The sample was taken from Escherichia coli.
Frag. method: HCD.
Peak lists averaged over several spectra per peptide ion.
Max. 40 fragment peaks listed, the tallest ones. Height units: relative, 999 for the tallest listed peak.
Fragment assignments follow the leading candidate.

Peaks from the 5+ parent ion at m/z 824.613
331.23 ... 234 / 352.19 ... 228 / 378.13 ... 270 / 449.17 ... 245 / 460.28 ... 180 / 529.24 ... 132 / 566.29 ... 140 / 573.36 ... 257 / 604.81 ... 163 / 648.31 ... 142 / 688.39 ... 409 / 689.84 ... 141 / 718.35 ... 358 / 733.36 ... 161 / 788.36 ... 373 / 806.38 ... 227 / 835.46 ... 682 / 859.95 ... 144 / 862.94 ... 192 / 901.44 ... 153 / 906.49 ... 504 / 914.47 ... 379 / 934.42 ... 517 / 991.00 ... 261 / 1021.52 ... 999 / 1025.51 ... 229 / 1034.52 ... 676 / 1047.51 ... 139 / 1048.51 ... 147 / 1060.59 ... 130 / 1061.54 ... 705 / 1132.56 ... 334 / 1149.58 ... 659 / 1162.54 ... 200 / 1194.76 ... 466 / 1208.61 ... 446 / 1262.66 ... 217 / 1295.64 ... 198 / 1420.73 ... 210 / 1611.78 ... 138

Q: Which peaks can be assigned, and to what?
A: 331.23: y3, 378.13: b3, 449.17: b4, 460.28: y4, 566.29: y10-H2O²⁺, 573.36: y5, 604.81: b10²⁺, 688.39: y6, 689.84: b12-H2O²⁺, 718.35: b6, 733.36: b13-H2O²⁺, 835.46: y7, 862.94: b15²⁺, 906.49: y8, 914.47: b8, 991.00: b18²⁺, 1021.52: y9, 1025.51: y20-H2O²⁺, 1034.52: y20²⁺, 1061.54: b9, 1132.56: y10-NH3, 1149.58: y10, 1208.61: b10, 1262.66: y11, 1295.64: b11, 1420.73: y13, 1611.78: b14

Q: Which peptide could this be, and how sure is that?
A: DFDAIRPVFFSTSQLGQAAPSFGGTTGTLQDAFDLEALK [firm]

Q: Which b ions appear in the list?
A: b3, b4, b6, b8, b9, b10, b11, b14, b15 and b18.

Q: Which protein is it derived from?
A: Aspartate-semialdehyde dehydrogenase (asd, P0A9Q9), residues 26 to 64.